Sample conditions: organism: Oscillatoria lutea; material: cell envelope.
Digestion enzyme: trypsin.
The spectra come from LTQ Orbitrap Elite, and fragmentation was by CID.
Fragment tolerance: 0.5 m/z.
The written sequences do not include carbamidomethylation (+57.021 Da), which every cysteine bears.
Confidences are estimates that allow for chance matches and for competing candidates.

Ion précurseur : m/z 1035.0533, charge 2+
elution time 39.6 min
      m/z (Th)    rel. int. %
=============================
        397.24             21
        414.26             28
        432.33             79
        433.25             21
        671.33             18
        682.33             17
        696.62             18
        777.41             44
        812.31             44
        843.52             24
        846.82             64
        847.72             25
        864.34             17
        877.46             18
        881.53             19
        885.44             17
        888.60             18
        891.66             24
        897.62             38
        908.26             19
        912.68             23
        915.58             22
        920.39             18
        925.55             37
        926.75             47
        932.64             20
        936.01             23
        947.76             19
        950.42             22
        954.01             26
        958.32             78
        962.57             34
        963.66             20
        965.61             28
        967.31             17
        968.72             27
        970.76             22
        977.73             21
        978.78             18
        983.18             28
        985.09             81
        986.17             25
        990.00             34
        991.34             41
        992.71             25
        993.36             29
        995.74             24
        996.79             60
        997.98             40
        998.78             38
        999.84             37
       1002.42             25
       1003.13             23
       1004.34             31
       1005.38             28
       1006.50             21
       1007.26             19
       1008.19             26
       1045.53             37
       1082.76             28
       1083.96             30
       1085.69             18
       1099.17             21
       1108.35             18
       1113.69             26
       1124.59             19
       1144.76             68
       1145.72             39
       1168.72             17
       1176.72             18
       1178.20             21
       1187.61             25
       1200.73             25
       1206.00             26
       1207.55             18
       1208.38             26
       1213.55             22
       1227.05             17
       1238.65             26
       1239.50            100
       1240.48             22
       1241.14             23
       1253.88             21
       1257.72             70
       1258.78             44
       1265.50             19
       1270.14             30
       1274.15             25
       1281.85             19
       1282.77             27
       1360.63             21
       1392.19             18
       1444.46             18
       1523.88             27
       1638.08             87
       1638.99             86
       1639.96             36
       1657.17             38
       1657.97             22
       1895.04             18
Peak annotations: {"b15": 1638.08, "b15 iso1": 1638.99, "y3": 432.33, "y8": 958.32, "y11": 1257.72, "y10": 1144.76, "b7": 812.31, "y11 iso1": 1258.78, "y10 iso1": 1145.72, "y15": 1657.17, "y9": 1045.53, "b8": 925.55, "y3-H2O": 414.26, "y3 iso1": 433.25, "b12": 1281.85, "a6": 671.33, "b17": 1895.04, "b11": 1168.72, "b6-NH3": 682.33}
Matches:
- [Formyl]-LRDGQTLIVSGIIQDQER [unlikely]
Precursor neutral mass: 2068.092 Da